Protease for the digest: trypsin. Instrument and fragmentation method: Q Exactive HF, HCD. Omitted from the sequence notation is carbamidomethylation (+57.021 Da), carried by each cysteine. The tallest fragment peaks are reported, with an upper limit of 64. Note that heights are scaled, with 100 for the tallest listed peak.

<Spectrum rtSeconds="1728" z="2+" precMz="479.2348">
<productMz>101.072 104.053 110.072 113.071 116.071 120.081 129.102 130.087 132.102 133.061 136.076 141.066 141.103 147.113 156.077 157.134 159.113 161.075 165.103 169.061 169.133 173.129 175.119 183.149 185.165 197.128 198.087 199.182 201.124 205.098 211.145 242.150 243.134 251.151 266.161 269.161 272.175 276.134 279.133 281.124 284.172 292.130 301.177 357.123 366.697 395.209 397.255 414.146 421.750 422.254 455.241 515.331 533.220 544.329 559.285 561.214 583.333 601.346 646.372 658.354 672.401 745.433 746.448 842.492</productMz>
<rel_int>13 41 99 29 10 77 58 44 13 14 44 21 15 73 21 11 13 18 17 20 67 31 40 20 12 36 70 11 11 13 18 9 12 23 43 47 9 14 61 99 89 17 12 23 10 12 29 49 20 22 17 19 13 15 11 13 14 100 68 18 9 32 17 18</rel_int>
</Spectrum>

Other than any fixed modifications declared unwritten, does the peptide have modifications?
The answer is yes: cyclisation to pyroglutamate on the N-terminus.

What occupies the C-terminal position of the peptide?
Lysine [K].

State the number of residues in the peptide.
It contains 9 residues.

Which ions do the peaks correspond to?
147.113 [y1 +K] | 284.172 [y2 +H] | 397.255 [y3 +I] | 544.329 [y4 +F] | 601.346 [y5 +G] | 301.177 [y5²⁺] | 366.697 [y6²⁺ +M] | 395.209 [y7²⁺ +G] | 169.061 [b2 +[Gln->pyro-Glu]-QG] | 357.123 [b4 +GM] | 414.146 [b5 +G] | 561.214 [b6 +F] | 129.102 [y1-H2O] | 130.087 [y1-NH3] | 266.161 [y2-H2O] | 141.066 [a2] | 198.087 [a3] | 533.220 [a6] | 205.098 [internal-GF] | 251.151 [internal-IH] | 455.241 [internal-GFIH] | 101.072 [immonium Q] | 104.053 [immonium M] | 110.072 [immonium H] | 120.081 [immonium F]

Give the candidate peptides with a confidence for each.
1) [Gln->pyro-Glu]-QGGMGFIHK (prob. 0.99)

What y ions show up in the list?
y1, y2, y3, y4, y5, y6 and y7.

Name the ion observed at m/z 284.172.
The peak at m/z 284.172 is the ion y2, which here means the last 2 residues (HK), charge 1+.

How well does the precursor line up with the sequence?
The calculated value is m/z 479.2342, and the resulting error is +1.3 ppm.